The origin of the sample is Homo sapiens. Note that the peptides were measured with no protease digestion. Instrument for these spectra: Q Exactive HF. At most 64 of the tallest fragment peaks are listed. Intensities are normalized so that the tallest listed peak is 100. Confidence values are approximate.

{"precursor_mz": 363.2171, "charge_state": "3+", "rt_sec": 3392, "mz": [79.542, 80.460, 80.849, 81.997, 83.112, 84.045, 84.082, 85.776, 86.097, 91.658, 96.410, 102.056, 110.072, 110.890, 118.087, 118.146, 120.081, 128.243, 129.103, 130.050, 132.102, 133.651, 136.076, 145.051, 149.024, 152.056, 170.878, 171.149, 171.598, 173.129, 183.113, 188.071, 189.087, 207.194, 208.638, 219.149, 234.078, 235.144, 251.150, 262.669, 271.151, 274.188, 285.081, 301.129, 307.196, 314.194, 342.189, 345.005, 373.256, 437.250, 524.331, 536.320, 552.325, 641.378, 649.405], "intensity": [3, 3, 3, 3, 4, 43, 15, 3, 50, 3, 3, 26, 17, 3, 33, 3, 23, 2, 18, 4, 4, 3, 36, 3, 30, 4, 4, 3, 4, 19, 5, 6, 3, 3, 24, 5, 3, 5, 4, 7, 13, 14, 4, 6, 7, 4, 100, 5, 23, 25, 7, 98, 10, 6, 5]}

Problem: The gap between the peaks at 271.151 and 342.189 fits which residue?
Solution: Delta = 71.038; match: alanine (A) (residue mass 71.037).

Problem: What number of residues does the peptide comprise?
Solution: Length: 9 residues.

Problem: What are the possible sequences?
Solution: NRAPIYVRV, 99%

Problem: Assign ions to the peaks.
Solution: 118.087 -> y1, 274.188 -> y2, 373.256 -> y3, 536.320 -> y4, 649.405 -> y5, 271.151 -> b2, 342.189 -> b3, 171.598 -> b3++, 552.325 -> b5, 314.194 -> a3, 524.331 -> a5, 86.097 -> imm. L/I, 136.076 -> imm. Y

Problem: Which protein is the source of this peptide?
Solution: Sulfotransferase 1A3 (SULT1A3, P0DMM9), residues 71 to 79.

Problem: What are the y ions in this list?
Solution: y1, y2, y3, y4 and y5.

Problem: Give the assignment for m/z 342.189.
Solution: m/z 342.189 = b3; the first 3 residues (NRA), charge 1+.

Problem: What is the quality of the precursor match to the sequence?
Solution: Theory gives m/z 363.2172; the error is then -0.3 ppm.